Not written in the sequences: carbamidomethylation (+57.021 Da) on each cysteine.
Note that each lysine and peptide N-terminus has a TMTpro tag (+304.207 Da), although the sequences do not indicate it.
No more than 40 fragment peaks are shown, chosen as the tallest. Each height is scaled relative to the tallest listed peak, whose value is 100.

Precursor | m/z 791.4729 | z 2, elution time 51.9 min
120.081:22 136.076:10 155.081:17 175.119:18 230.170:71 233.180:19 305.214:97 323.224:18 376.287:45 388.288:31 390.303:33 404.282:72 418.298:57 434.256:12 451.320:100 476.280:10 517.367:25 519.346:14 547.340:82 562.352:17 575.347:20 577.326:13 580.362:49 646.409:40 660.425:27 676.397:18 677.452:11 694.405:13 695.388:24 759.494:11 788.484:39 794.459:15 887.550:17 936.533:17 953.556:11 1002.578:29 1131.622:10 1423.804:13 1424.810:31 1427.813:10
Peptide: VLELENEK (firm)
Mods: only the fixed ones
Theoretical neutral mass: 1580.9271 Da
Precursor error: +2.6 ppm
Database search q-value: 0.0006
Protein: Golgin B1 (Golgb1, G3V6A8)
Residues the ladder does not order: none
Annotated peaks:
305.214: intact tag
376.287: a1
404.282: b1
451.320: y1
517.367: b2
562.352: y2-H2O
580.362: y2
646.409: b3
676.397: y3-H2O
694.405: y3
759.494: b4
936.533: y5
1002.578: b6
1131.622: b7

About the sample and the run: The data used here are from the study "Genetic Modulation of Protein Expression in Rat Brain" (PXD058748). Species: Rattus norvegicus. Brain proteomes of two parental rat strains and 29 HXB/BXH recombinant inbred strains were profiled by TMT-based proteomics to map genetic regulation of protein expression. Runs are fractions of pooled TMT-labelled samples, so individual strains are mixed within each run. Sample conditions: material: whole brain. The enzyme used for digestion was trypsin. Fragmentation by HCD; spectra measured on Orbitrap Fusion.